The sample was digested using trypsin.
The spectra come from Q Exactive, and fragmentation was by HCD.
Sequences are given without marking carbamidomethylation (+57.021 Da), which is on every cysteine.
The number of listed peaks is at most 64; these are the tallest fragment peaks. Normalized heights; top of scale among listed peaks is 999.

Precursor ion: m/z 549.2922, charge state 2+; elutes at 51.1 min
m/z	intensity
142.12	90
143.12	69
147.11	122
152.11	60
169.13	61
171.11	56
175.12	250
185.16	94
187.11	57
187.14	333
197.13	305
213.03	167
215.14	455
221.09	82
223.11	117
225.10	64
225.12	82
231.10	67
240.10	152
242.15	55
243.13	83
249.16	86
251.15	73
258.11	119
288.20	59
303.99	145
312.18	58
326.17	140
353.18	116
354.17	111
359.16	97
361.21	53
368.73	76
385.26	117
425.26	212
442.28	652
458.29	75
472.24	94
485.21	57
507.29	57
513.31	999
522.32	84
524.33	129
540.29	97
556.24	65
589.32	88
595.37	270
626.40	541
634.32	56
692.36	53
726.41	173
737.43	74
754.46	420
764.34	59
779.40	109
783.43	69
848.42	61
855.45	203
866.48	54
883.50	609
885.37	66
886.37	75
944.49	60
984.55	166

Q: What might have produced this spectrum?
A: ELEMAVLHR, confident

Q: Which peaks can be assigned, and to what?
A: 215.14 a2+ | 595.37 y5+ | 175.12 y1+ | 425.26 y3+ | 855.45 y7+ | 726.41 y6+ | 524.33 y4+ | 354.17 b3-H2O+ | 540.29 precursor-H2O++ | 243.13 b2+ | 225.12 b2-H2O+ | 556.24 b5-H2O+ | 312.18 y2+ | 485.21 b4-H2O+
Probably co-isolated: LTEQLAGPLR/2 at m/z 549.32, with 288.20 y2+ | 385.26 y3+ | 442.28 y4+ | 472.24 b4+ | 513.31 y5+ | 626.40 y6+ | 754.46 y7+ | 883.50 y8+ | 984.55 y9+